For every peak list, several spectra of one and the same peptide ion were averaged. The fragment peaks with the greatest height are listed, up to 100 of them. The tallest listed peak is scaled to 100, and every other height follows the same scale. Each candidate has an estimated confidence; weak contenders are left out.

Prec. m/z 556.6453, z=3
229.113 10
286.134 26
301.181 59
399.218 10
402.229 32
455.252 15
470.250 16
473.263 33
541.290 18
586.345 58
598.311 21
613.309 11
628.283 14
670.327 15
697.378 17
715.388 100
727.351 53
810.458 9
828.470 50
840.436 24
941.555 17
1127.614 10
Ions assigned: 301.18 [y3 +PGK], 402.23 [y4 +T], 473.26 [y5 +A], 586.35 [y6 +I], 715.39 [y7 +E], 828.47 [y8 +L], 941.56 [y9 +L], 1127.61 [y11 +GE], 286.13 [b3 +AVD], 399.22 [b4 +L], 470.25 [b5 +A], 541.29 [b6 +A], 598.31 [b7 +G], 727.35 [b8 +E], 840.44 [b9 +L], 455.25 [y5-18], 697.38 [y7-18], 810.46 [y8-18], 229.11 [internal-DL]
Best hit: AVDLAAGELLEIATPGK (confidence 99%)
Mods: none
Formula: C74H126N18O25
Calculated monoisotopic mass: 1666.9142 Da
Intensity explained: 94%
Bonds covered: 12 of 16
Order not shown by the fragments: A1-D3, P15-K17

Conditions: Organism(s): Zea mays. Dissociation method: CID.